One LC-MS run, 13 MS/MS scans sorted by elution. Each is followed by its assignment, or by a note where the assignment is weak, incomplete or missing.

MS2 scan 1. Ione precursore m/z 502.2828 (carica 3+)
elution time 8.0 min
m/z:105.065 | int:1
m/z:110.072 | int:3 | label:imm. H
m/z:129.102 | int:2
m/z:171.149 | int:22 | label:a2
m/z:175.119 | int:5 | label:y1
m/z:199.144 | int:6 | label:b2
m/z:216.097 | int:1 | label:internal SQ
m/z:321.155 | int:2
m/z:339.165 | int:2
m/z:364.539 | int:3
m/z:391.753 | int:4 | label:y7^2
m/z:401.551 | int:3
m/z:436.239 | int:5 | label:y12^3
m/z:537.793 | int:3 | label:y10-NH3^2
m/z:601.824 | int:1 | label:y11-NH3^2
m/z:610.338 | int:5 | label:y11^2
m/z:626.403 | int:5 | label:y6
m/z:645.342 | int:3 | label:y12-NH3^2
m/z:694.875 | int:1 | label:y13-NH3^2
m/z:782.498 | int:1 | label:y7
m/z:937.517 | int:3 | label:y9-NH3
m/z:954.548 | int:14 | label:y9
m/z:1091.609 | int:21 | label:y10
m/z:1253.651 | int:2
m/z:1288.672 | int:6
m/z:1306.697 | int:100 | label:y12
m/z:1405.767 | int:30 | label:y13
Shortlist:
1) VVSQHGDRPAVIAR | confident
Calculated monoisotopic mass: 1503.8270 Da
Mass error: -0.3 ppm
Intensity explained: 92%
Protein: Uncharacterized protein (SMACR_01296, A0A8S8ZXU3)
Residues the ladder does not order: G6-D7, P9-A13

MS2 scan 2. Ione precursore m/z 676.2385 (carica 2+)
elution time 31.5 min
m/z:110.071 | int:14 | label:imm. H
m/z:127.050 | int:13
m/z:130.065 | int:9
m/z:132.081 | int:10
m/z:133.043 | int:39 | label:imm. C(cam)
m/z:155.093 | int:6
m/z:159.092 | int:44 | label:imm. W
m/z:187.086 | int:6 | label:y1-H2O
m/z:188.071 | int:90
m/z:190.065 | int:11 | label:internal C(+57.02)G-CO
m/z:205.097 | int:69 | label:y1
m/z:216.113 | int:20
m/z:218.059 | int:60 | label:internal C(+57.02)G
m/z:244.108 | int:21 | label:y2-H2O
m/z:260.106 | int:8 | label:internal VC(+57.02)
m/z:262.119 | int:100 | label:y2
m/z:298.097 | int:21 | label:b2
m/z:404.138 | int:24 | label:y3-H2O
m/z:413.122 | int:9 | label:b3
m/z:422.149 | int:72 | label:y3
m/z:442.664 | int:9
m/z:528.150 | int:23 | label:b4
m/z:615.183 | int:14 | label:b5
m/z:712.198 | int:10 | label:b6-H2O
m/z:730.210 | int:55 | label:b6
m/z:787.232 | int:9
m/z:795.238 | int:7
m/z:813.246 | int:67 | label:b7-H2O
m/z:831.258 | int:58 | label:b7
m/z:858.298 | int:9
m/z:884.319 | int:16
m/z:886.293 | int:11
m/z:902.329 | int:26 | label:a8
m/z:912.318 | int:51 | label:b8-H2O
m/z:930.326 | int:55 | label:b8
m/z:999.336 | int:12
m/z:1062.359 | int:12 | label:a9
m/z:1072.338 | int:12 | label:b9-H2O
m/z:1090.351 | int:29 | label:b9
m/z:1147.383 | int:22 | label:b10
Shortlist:
1) HC(+57.02)DDSDTVC(+57.02)GW | confident
Calculated monoisotopic mass: 1350.4605 Da
Mass error: +1.4 ppm
Intensity explained: 81%
Protein: Uncharacterized protein (SMACR_09183, A0A8S8ZJQ0)
Residues the ladder does not order: H1-C2

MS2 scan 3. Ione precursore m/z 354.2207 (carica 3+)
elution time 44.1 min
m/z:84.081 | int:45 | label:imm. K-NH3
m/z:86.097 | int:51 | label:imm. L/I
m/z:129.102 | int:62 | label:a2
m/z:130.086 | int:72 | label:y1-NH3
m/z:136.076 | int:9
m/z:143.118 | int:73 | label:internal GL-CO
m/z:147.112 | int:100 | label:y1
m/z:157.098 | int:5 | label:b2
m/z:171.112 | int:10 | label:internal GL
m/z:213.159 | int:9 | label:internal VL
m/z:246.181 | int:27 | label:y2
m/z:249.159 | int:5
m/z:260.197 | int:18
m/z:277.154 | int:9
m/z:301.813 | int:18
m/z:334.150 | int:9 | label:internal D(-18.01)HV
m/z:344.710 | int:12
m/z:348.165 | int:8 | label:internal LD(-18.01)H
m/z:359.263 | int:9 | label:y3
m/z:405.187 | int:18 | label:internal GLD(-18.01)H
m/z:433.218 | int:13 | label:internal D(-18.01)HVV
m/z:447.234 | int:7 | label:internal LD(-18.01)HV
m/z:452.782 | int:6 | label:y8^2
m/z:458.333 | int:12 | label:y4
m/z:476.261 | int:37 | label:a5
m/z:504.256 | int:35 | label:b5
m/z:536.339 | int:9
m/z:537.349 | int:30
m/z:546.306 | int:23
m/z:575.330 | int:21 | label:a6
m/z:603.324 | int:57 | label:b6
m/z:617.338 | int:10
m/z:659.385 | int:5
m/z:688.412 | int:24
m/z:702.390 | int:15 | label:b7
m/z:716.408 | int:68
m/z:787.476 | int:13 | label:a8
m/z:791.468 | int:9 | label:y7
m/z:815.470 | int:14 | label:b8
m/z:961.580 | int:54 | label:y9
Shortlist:
1) VGLD(-18.01)HVVLVK | probable
Calculated monoisotopic mass: 1059.6441 Da
Mass error: -3.6 ppm
Intensity explained: 77%
Protein: 2-methylcitrate dehydratase (SMACR_01359, A0A8S8ZW27)
Residues the ladder does not order: D4-H5

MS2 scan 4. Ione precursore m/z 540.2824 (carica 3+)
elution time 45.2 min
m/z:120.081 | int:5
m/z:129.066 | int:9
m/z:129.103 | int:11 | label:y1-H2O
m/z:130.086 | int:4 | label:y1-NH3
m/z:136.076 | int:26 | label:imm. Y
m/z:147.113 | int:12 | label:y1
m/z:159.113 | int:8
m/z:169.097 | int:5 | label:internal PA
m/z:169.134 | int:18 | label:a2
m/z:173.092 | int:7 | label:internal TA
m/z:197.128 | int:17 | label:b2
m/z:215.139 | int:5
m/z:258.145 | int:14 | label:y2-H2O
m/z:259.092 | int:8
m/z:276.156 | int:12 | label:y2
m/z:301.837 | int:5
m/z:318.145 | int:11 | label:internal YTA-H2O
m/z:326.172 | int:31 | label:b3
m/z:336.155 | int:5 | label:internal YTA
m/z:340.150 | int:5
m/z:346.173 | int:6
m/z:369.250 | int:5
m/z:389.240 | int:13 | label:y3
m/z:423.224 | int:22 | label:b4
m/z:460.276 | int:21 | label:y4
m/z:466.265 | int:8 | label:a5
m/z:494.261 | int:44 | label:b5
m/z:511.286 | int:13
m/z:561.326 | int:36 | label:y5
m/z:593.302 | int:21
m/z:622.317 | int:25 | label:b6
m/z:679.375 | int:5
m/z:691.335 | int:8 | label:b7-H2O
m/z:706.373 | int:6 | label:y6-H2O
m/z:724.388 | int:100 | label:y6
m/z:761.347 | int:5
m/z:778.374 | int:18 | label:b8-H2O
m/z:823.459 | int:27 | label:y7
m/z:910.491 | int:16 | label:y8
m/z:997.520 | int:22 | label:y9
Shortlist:
1) PVEPAQSSVYTALEK | confident
Calculated monoisotopic mass: 1617.8250 Da
Mass error: +0.2 ppm
Intensity explained: 84%
Protein: glucosamine-6-phosphate deaminase (SMACR_03835, A0A8S8ZHP8)
Residues the ladder does not order: P1-V2

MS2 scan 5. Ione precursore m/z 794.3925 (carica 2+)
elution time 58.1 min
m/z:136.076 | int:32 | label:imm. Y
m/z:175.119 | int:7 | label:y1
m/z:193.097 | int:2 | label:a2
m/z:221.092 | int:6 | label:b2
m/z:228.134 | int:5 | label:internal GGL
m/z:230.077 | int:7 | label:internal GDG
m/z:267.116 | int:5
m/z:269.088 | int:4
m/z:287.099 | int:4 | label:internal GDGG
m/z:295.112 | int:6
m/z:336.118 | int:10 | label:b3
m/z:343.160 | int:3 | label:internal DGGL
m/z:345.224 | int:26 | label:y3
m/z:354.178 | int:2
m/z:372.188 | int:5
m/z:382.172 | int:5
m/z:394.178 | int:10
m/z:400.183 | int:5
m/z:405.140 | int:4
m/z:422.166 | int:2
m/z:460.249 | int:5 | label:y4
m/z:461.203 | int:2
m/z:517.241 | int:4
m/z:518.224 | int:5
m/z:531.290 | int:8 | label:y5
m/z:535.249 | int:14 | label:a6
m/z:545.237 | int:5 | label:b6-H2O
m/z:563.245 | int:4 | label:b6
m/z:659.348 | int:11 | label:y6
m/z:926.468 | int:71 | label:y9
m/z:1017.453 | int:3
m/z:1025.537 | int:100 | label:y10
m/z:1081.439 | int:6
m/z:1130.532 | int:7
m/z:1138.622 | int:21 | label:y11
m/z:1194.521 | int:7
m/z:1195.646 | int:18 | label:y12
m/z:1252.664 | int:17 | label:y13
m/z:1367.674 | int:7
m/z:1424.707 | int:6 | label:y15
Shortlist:
1) YGDGGLVD(-18.01)GIQADGLR | probable
Calculated monoisotopic mass: 1586.7689 Da
Mass error: +1.0 ppm
Intensity explained: 81%
Protein: acetyl-CoA C-acetyltransferase (SMACR_05789, A0A8S8ZIR3)
Residues the ladder does not order: D8-I10, G14-L15

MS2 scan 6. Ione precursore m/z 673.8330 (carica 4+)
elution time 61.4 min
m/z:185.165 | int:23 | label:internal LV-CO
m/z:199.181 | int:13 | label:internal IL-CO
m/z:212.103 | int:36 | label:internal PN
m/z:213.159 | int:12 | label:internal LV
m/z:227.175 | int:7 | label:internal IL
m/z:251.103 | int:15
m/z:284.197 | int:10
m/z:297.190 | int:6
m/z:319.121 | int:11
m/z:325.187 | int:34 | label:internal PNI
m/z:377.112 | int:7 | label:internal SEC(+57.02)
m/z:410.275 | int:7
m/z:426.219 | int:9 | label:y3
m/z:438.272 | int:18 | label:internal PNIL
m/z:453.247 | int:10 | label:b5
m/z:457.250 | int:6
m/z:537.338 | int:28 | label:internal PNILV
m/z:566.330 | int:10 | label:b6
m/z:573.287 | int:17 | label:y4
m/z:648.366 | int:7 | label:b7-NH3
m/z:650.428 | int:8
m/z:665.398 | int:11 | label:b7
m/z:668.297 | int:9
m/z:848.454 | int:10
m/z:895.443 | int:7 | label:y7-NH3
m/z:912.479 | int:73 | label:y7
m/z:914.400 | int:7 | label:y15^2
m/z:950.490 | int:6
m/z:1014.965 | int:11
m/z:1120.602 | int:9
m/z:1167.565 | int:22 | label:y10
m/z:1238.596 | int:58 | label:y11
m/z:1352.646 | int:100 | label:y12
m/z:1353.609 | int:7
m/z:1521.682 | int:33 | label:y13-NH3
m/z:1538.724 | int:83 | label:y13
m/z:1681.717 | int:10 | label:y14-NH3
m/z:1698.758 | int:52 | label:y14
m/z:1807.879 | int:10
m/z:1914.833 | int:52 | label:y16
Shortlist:
1) GAPNILVLSEC(+57.02)WNAD(-18.01)GTPNKFNHR | likely
2) GAPNILVLSEC(+57.02)WNADGT(-18.01)PNKFNHR | unlikely
These differ only in where the modification sits.
Protein: Glutamine synthetase (SMACR_06609, A0A8S8ZPY6)

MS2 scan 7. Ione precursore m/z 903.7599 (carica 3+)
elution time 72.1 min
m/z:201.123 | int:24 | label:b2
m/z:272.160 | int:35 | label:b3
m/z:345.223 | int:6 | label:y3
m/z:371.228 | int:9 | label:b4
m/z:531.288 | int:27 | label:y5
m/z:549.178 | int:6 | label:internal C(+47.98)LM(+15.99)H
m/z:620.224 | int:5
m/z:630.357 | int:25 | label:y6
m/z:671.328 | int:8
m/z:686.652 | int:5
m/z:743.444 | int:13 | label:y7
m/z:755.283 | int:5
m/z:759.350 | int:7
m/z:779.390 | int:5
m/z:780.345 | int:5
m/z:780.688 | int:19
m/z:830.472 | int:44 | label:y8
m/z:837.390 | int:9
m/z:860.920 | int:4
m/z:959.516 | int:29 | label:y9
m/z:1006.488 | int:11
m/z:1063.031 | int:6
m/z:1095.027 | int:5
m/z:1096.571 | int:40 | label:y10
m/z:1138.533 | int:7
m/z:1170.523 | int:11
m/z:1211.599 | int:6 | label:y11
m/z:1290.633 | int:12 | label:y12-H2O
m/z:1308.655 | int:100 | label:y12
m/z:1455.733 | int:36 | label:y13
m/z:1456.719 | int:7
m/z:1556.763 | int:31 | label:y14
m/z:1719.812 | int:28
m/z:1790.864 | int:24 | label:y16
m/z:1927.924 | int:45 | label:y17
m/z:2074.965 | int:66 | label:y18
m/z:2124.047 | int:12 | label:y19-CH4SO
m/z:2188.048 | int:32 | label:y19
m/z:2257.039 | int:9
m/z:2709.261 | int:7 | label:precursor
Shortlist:
1) SIAVC(+47.98)LM(+15.99)HAYTFPDHESLVGEVAR | probable
Calculated monoisotopic mass: 2708.2574 Da
Mass error: +0.2 ppm
Intensity explained: 80%
Protein: 5-oxoprolinase (SMACR_03136, A0A8S8ZXX1)
Residues the ladder does not order: S1-I2, A9-Y10, G20-E21, V22-R24

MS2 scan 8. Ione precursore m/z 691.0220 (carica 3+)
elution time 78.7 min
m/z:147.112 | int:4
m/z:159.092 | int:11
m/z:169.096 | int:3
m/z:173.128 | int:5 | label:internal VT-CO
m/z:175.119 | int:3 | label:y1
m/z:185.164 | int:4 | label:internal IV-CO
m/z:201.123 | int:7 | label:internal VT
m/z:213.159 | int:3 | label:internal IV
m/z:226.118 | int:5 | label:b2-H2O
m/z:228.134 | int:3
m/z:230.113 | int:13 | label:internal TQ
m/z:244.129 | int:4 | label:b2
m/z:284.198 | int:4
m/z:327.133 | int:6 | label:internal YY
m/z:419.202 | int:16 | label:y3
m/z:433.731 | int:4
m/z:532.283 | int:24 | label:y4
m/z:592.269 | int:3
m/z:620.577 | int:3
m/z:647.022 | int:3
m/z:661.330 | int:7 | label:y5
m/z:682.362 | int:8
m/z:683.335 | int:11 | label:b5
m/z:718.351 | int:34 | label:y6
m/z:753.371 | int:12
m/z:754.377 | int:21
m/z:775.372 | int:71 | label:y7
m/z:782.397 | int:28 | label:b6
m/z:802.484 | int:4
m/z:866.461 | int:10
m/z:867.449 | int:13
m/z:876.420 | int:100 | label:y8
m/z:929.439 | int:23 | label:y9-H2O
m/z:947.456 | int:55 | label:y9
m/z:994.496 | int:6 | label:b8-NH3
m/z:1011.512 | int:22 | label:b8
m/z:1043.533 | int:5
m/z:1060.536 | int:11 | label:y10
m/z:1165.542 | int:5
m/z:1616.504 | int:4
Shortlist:
1) DKYYIVTQLATGGELFD(-18.01)R | probable
Calculated monoisotopic mass: 2070.0422 Da
Mass error: +0.9 ppm
Intensity explained: 79%
Protein: calcium/calmodulin-dependent protein kinase (SMACR_04619, A0A8S9A796)
Residues the ladder does not order: D1-K2, Y3-I5, T7-Q8, F16-D17

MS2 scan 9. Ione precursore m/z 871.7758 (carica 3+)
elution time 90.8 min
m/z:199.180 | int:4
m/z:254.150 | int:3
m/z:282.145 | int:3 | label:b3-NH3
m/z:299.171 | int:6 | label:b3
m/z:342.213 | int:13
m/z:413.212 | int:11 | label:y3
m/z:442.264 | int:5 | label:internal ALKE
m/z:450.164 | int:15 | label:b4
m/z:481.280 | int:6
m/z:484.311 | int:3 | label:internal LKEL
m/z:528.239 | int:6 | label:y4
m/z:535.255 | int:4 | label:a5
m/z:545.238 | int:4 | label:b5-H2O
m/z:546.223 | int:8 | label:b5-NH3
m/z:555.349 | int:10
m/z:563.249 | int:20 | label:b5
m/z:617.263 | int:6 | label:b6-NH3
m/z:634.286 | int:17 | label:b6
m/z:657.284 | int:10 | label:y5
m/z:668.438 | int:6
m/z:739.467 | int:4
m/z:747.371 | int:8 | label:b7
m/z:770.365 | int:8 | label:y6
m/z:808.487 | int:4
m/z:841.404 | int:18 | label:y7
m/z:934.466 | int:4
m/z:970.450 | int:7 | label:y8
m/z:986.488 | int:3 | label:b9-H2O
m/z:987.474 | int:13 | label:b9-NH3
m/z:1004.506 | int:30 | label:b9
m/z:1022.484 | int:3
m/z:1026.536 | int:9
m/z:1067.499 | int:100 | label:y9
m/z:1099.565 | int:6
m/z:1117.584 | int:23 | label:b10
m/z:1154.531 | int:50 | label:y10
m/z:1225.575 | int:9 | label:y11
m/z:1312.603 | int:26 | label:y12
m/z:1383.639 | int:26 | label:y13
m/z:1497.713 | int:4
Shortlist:
1) QGIC(+47.98)LALKELIASASPEALEDHEK | probable
Calculated monoisotopic mass: 2612.3003 Da
Mass error: +2.0 ppm
Intensity explained: 85%
Protein: eIF-2-alpha kinase activator GCN1 (SMACR_07644, A0A8S8ZWV6)
Residues the ladder does not order: Q1-I3, K8-E9, H22-K24

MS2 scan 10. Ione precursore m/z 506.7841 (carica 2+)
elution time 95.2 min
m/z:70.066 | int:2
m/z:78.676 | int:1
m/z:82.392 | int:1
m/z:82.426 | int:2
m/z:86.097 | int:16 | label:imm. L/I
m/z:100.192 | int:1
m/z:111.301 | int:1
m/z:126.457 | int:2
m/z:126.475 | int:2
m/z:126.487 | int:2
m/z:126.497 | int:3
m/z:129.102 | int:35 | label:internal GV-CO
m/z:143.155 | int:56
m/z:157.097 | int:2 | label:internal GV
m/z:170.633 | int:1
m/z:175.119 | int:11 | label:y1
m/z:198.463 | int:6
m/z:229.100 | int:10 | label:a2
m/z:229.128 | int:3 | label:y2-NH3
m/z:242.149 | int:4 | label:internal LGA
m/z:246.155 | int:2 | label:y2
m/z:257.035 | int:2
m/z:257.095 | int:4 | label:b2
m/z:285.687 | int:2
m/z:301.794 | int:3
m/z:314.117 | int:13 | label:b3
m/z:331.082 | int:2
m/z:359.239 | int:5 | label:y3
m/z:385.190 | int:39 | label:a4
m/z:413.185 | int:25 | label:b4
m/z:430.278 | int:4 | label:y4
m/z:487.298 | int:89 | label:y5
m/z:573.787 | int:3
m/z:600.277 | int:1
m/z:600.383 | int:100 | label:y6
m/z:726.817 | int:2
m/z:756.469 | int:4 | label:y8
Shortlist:
1) C(+39.99)IGVLGALAR | likely

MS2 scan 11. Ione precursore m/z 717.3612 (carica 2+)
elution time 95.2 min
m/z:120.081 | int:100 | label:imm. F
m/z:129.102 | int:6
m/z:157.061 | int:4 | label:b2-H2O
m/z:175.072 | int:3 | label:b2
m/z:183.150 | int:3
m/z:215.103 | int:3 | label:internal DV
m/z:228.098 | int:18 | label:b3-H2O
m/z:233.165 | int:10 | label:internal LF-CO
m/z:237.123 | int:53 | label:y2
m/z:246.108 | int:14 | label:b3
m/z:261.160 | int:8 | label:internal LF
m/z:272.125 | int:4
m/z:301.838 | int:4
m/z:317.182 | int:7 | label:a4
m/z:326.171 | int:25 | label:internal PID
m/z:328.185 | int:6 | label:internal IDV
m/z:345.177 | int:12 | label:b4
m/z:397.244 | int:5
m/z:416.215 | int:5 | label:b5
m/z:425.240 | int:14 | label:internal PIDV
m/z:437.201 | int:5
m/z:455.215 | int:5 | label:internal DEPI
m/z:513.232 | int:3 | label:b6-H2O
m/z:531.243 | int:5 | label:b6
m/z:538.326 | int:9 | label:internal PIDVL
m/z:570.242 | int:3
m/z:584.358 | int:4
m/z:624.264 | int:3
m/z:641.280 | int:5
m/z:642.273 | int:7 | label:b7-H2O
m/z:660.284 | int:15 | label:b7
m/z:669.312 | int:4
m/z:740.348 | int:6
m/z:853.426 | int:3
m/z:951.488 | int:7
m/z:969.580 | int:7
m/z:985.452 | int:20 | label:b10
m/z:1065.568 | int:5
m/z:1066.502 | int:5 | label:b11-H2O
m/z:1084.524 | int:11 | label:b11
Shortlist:
1) SSAVADEPIDVLFA | confident
Calculated monoisotopic mass: 1432.7086 Da
Mass error: -0.5 ppm
Intensity explained: 83%
Protein: DJ-1/PfpI domain-containing protein (SMACR_00892, A0A8S8ZPG9)
Residues the ladder does not order: P8-D10, F13-A14

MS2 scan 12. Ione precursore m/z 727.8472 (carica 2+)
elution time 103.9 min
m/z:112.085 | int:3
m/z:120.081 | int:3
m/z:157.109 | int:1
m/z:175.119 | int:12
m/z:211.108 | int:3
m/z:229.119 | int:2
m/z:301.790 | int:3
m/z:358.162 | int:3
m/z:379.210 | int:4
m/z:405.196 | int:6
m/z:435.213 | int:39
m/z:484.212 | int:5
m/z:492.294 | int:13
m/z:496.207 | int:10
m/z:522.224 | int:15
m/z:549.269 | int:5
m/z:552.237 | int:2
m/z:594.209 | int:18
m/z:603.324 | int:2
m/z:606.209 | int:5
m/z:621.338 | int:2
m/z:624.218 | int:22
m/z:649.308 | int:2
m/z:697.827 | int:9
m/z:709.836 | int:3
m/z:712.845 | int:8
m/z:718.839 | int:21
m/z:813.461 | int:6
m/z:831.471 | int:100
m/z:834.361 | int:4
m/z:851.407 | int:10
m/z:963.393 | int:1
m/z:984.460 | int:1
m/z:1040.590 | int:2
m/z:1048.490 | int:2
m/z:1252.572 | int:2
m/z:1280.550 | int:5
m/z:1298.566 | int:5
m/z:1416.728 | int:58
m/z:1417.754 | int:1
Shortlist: unidentified

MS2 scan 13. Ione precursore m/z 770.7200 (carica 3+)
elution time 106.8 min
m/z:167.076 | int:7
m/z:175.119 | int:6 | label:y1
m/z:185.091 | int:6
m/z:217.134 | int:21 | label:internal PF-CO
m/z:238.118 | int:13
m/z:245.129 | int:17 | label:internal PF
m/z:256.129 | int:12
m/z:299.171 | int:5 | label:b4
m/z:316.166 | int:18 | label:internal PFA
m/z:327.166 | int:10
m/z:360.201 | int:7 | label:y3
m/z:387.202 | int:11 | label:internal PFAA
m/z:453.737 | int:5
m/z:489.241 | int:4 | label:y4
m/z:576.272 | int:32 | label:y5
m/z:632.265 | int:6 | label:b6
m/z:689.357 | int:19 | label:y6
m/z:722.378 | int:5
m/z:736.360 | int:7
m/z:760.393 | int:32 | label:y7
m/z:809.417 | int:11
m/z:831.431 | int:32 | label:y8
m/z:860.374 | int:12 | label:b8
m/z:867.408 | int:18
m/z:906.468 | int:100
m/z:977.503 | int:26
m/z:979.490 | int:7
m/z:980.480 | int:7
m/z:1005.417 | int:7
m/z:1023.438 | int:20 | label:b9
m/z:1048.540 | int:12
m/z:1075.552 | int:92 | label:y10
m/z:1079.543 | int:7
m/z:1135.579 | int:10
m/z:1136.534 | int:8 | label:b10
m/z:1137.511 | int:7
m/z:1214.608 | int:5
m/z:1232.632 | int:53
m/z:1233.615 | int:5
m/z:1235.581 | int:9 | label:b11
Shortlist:
1) AGLGW(+31.99)DLDYIVPFAAISEQGR | probable
Calculated monoisotopic mass: 2309.1328 Da
Mass error: +2.3 ppm
Intensity explained: 51%
Protein: Fatty acid synthase subunit alpha (SMACR_00841, A0A8S8ZM27)
Residues the ladder does not order: A1-G4, W5-D6, L7-D8, P12-F13, Q19-G20

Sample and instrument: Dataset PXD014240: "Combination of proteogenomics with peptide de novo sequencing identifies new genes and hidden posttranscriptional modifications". In terms of species, the sample is from Sordaria macrospora. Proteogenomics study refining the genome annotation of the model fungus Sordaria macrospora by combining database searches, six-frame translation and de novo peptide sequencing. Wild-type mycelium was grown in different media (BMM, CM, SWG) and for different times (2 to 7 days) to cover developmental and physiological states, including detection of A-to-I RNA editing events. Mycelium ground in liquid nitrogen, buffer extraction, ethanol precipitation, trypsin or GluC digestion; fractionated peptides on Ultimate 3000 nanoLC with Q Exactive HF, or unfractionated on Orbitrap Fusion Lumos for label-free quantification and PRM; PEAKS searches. The sample: strain: R19027 (wild type); genotype: wild type; genome: PRJNA391581; material: mycelium; time: 7 days; medium: BMM liquid medium; method: trypsin digestion, pH 8. The protein sample was treated with trypsin for digestion.